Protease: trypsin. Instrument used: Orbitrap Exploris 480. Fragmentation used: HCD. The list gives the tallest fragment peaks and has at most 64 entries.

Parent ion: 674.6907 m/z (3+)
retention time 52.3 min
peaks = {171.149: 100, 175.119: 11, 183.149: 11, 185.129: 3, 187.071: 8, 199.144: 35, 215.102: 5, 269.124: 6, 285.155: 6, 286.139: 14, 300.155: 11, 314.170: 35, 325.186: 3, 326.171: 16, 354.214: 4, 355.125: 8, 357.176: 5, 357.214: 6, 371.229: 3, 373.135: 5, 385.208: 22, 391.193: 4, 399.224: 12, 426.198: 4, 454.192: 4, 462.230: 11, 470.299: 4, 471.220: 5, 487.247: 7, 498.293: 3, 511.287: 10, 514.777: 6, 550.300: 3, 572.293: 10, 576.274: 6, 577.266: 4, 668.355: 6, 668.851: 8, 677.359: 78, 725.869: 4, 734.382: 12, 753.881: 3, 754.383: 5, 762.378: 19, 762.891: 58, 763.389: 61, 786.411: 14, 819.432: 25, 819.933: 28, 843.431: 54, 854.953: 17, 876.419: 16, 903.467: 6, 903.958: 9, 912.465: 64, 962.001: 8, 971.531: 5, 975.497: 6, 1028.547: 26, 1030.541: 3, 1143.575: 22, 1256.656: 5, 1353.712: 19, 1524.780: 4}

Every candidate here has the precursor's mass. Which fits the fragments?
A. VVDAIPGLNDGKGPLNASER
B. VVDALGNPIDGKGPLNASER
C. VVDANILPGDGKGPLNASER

Candidate B. b and y ions that find a matching peak: 21 for A, 25 for B and 18 for C.

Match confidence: 0.99
Matched peaks: 171.149 [a2+], 677.359 [y13++], 912.465 [y18++], 763.389 [y15++ iso1], 762.891 [y15++], 843.431 [y8+], 314.170 [b3+], 199.144 [b2+], 819.933 [y16++ iso1], 1028.547 [y10+], 819.432 [y16++], 1143.575 [y11+], 385.208 [b4+], 1353.712 [y13+], 854.953 [y17++], 326.171 [int(PID)], 786.411 [y7+], 286.139 [int(VDA)], 399.224 [int(VDAL)], 734.382 [y14++], 300.155 [int(DAL)], 175.119 [y1+], 462.230 [y4+], 511.287 [int(PIDGK)], 572.293 [y11++], 903.958 [y18-NH3++], 668.851 [y13-NH3++], 187.071 [int(DA)], 962.001 [y19++], 514.777 [y10++], 285.155 [int(LGN)], 903.467 [y18-H2O++], 576.274 [y5+], 668.355 [y13-H2O++], 269.124 [int(GNP)], 357.214 [a4+], 754.383 [y15-NH3++], 357.176 [int(DALG)], 971.531 [y9+], 1256.656 [y12+], 215.102 [int(VD)], 470.299 [a5+], 391.193 [y3+], 725.869 [y14-NH3++], 1524.780 [y15+], 325.186 [int(NPI)], 753.881 [y15-H2O++], 498.293 [b5+], 185.129 [int(AL)]